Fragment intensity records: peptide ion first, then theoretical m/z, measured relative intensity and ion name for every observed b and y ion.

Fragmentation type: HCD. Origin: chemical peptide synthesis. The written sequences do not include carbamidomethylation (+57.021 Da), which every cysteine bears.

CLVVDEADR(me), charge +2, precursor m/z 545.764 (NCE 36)
    189.1346 | 43 "y1"
    274.1220 | 70 "b2"
    304.1616 | 3 "y2"
    373.1904 | 30 "b3"
    375.1987 | 15 "y3"
    504.2412 | 41 "y4"
    619.2682 | 48 "y5"
    718.3366 | 92 "y6"
    817.4050 | 100 "y7"
    930.4891 | 8 "y8"

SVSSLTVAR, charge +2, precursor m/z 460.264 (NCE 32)
    175.1190 | 7 "y1"
    187.1077 | 25 "b2"
    246.1561 | 2 "y2"
    274.1397 | 3 "b3"
    345.2245 | 6 "y3"
    446.2722 | 24 "y4"
    559.3562 | 15 "y5"
    646.3882 | 18 "y6"
    733.4203 | 100 "y7"

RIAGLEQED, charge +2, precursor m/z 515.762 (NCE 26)
    134.0448 | 27 "y1"
    263.0874 | 22 "y2"
    320.6925 | 5 "b6^2+"
    384.7218 | 19 "b7^2+"
    391.1460 | 8 "y3"
    449.2431 | 14 "b8^2+"
    640.3777 | 83 "b6"
    768.4363 | 100 "b7"
    897.4789 | 9 "b8"

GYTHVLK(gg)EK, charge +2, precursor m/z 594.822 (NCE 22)
    147.1128 | 17 "y1"
    221.0921 | 7 "b2"
    276.1554 | 10 "y2"
    322.1397 | 12 "b3"
    434.2560 | 60 "y6^2+"
    459.1987 | 28 "b4"
    484.7798 | 100 "y7^2+"
    518.2933 | 22 "y3"
    558.2671 | 64 "b5"
    566.3115 | 20 "y8^2+"
    631.3774 | 83 "y4"
    671.3511 | 20 "b6"
    730.4457 | 45 "y5"
    867.5047 | 36 "y6"
    913.4890 | 15 "b7"
    968.5524 | 18 "y7"
    1042.5316 | 28 "b8"

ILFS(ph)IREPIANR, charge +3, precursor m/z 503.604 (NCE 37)
    175.1190 | 82 "y1"
    227.1754 | 50 "b2"
    289.1619 | 11 "y2"
    360.1990 | 27 "y3"
    428.2434 | 27 "y7^2+"
    473.2831 | 10 "y4"
    484.7854 | 78 "y8^2+"
    568.2846 | 6 "y9^2+"
    570.3358 | 100 "y5"
    699.3784 | 49 "y6"